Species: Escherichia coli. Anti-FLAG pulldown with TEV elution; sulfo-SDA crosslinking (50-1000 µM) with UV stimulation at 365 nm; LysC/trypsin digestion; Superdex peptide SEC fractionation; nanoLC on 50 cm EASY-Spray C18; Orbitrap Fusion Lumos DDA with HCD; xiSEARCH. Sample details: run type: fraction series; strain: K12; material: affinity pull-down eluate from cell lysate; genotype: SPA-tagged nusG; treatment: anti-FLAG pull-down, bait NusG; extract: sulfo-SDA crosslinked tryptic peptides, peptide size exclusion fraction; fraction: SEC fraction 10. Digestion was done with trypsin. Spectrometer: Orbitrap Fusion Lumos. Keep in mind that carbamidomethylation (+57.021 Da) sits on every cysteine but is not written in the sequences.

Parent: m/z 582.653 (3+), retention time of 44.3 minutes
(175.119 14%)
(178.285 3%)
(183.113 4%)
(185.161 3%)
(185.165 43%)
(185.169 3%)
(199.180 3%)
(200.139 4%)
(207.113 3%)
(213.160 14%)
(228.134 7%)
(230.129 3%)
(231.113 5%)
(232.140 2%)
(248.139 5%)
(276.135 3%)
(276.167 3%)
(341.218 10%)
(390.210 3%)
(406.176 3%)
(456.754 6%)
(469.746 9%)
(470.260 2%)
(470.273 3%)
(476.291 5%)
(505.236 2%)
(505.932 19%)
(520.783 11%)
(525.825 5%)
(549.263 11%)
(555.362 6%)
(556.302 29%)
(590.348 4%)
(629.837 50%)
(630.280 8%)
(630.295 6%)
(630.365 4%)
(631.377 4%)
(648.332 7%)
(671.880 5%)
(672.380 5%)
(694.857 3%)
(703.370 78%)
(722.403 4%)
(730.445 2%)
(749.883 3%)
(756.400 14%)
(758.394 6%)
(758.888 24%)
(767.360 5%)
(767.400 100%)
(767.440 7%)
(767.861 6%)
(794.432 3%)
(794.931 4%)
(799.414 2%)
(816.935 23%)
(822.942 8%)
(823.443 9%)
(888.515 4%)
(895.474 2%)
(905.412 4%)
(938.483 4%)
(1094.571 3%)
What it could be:
1. IVQFFAQRPQVQER	very high
PTMs: none; Calculated mass: 1744.9373 Da; Source protein: GTP cyclohydrolase 1 (folE, P0A6T7); Species: Escherichia coli
Identified fragments:
y1: 175.119
a2: 185.165
VQ-CO internal: 200.139
b2: 213.160
VQ internal: 228.134
QF-CO internal: 248.139
QF internal: 276.135
b3: 341.218
y7++: 456.754
b4-H2O: 470.273
y8++: 520.783
y9++: 556.302
y10++: 629.837
y11-NH3++: 694.857
y11++: 703.370
y6: 756.400
y12-H2O++: 758.394
y12-NH3++: 758.888
y12++: 767.400
y13++: 816.935
y7-NH3: 895.474
y9-NH3: 1094.571